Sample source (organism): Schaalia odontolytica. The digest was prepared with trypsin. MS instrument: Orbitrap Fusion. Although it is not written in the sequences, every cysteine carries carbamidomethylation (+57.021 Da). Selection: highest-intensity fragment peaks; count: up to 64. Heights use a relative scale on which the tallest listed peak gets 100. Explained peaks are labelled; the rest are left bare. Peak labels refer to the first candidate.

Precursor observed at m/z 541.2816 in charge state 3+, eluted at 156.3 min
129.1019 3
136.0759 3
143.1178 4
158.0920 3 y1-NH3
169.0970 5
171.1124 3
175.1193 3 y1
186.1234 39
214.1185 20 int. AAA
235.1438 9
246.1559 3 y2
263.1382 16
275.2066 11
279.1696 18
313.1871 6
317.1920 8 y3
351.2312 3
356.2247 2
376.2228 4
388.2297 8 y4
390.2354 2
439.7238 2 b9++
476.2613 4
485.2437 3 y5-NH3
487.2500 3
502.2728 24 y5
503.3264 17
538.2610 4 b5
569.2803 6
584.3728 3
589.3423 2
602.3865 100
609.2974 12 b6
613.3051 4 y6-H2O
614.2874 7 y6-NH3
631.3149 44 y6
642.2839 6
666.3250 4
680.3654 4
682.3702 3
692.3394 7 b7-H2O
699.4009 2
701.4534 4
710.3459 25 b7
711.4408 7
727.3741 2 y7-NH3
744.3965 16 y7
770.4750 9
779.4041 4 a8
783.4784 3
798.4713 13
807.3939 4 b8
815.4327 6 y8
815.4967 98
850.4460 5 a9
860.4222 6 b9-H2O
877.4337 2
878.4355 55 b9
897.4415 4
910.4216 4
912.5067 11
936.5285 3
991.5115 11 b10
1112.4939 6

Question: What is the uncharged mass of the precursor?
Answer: 1620.823 Da = 3 × (m/z − 1.00728).

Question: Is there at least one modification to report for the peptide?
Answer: None.

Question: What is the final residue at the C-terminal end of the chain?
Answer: R, arginine.

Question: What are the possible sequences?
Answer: SAIEHATPAIENAAAR
ID confidence: confident, 99%
Next best: -

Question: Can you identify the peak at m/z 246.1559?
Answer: Assignment for m/z 246.1559: y2, i.e. the last 2 residues (AR), charge 1+.

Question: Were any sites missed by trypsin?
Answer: The peptide contains none.

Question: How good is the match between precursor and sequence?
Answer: Calculated m/z: 541.2813; error: +0.6 ppm.